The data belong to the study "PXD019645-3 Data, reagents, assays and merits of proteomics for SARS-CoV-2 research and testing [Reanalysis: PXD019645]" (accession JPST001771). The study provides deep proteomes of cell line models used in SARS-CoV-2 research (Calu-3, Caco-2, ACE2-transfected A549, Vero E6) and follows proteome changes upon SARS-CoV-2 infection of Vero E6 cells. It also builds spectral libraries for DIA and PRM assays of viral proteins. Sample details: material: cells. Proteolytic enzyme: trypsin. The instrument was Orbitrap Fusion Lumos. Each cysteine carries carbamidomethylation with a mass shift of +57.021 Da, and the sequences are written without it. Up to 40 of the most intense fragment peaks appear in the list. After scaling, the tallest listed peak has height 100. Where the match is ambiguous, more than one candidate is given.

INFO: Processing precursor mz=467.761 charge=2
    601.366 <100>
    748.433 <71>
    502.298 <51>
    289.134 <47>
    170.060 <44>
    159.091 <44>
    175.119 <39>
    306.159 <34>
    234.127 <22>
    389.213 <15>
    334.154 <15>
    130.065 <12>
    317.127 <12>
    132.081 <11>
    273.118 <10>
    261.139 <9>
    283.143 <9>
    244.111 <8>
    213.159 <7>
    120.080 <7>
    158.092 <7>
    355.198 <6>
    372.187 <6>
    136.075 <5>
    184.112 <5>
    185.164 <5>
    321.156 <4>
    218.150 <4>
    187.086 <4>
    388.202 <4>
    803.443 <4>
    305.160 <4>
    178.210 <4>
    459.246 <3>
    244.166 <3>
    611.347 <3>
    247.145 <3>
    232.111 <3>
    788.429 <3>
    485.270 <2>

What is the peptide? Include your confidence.
WFVLVDR, probability 99%

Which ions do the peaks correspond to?
175.119: y1, 389.213: y3, 502.298: y4, 601.366: y5, 748.433: y6, 334.154: b2, 158.092: y1-NH3, 273.118: y2-NH3, 372.187: y3-NH3, 485.270: y4-NH3, 306.159: a2, 459.246: p-NH3++, 185.164: internal VL-CO, 213.159: internal VL, 247.145: internal FV, 120.080: imm. F, 159.091: imm. W

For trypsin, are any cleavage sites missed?
Zero.

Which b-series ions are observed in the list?
b2.

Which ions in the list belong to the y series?
y1, y3, y4, y5 and y6.

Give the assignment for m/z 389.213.
m/z 389.213 is assigned as y3, that is, the last 3 residues (VDR), charge 1+.